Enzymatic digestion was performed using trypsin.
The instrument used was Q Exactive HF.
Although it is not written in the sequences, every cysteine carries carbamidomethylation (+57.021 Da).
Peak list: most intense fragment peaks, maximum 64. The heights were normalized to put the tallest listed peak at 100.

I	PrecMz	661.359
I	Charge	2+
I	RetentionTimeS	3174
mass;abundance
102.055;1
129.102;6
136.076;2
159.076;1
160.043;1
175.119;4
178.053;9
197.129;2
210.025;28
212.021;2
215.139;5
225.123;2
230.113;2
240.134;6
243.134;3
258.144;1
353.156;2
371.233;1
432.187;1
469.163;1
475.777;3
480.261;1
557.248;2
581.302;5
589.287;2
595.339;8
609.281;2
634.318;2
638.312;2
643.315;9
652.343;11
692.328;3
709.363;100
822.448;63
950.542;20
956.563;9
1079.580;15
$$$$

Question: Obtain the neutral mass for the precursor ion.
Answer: 1320.703 Da, the result of (m/z minus 1.00728) times 2.

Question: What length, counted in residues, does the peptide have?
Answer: Peptide length = 12 residues.

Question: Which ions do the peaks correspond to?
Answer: 175.119 y1, 480.261 y4, 581.302 y5, 652.343 y6, 709.363 y7, 822.448 y8, 950.542 y9, 475.777 y9 2+, 1079.580 y10, 243.134 b2, 225.123 b2-H2O, 595.339 b5-H2O, 102.055 a1, 215.139 a2, 230.113 internal-GAT, 240.134 internal-EK-H2O, 258.144 internal-EK

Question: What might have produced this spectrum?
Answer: ELEKIGATSFAR (near certain)

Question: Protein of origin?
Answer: Uncharacterized protein (CHLRE_12g509750v5, A8IKI9), residues 139 to 150.

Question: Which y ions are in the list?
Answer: y1, y4, y5, y6, y7, y8, y9 and y10.

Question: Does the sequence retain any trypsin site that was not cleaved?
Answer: Cleavage was missed after K4, for a total of 1.

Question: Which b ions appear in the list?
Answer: b2.